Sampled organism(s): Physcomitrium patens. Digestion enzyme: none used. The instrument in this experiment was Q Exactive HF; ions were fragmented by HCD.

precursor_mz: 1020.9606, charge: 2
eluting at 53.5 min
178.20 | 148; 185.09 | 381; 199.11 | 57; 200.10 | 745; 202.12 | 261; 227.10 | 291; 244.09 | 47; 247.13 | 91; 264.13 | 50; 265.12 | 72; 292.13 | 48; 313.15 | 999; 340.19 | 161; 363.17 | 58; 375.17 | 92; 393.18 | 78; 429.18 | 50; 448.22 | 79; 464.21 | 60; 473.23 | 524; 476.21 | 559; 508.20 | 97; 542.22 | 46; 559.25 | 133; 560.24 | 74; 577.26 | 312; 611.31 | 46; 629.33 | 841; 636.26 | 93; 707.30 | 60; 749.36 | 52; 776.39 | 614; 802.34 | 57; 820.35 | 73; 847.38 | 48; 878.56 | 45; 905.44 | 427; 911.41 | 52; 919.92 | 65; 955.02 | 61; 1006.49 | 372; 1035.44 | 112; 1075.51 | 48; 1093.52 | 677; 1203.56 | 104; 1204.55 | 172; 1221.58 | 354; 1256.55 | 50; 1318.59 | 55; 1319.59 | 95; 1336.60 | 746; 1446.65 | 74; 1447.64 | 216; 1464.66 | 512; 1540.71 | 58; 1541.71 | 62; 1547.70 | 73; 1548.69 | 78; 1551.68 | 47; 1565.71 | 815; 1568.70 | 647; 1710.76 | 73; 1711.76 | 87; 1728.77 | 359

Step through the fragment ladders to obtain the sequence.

Neutral mass 2039.907 Da (precursor m/z 1020.9606, 2+).

The y-ion series, read from the C-terminus, with a start of 19.018 (water plus a proton):
y2 247.13: +228.11 = possibly D + L/I, or E + V, or M + P
y4 473.23: +226.10 = possibly E + P
y5 629.33: +156.10 = R
y6 776.39: +147.06 = F
y7 905.44: +129.05 = E
y8 1006.49: +101.05 = T
y9 1093.52: +87.03 = S
y10 1221.58: +128.06 = Q
y11 1336.60: +115.02 = D
y12 1464.66: +128.06 = Q
y13 1565.71: +101.05 = T
y14 1728.77: +163.06 = Y
End of the y ladder to MH+: 312.14 = an unread stretch

From a start of one proton (1.007), the b ions read from the N-terminal end:
b2 185.09: +184.08 = possibly P + S
b3 313.15: +128.06 = Q
b4 476.21: +163.06 = Y
b5 577.26: +101.05 = T
b7 820.35: +243.09 = possibly D + Q, or E + N, or G + W
b9 1035.44: +215.09 = possibly N + T, or Q + S
b? 1568.70: +533.26 = an unread stretch

Result: [gap 184.08]QYTQDQSTEFR[gap 226.10][gap 228.11], incomplete where a mass is shown.

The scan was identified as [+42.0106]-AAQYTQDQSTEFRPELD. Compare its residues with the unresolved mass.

The gap of 184.08 is [+42.0106]-AA, calculated 184.085.
The gap of 226.10 is PE, calculated 226.095.
The gap of 228.11 is LD, calculated 228.111.
Whole peptide: calculated 2039.907 Da, measured 2039.907.

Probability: 0.99
Fragment matches: 185.09 is b2, 199.11 is internal-PE-28, 200.10 is internal-AQ, 227.10 is internal-PE, 244.09 is internal-QD, 247.13 is y2, 264.13 is internal-QY-28, 265.12 is internal-YT, 292.13 is internal-QY, 313.15 is b3, 340.19 is internal-PEL, 363.17 is internal-AQY, 375.17 is internal-QYT-18, 393.18 is internal-QYT, 448.22 is a4, 464.21 is internal-AQYT, 473.23 is y4, 476.21 is b4, 508.20 is internal-YTQD, 559.25 is b5-18, 560.24 is b5-17, 577.26 is b5, 611.31 is y5-18, 629.33 is y5, 776.39 is y6, 802.34 is b7-18, 820.35 is b7, 905.44 is y7, 919.92 is y15-18^2, 1006.49 is y8, 1035.44 is b9, 1075.51 is y9-18, 1093.52 is y9, 1203.56 is y10-18, 1204.55 is y10-17, 1221.58 is y10, 1318.59 is y11-18, 1319.59 is y11-17, 1336.60 is y11, 1446.65 is y12-18, 1447.64 is y12-17, 1464.66 is y12, 1540.71 is a13, 1541.71 is a13+i, 1547.70 is y13-18, 1548.69 is y13-17, 1551.68 is b13-17, 1565.71 is y13, 1568.70 is b13, 1710.76 is y14-18, 1711.76 is y14-17, 1728.77 is y14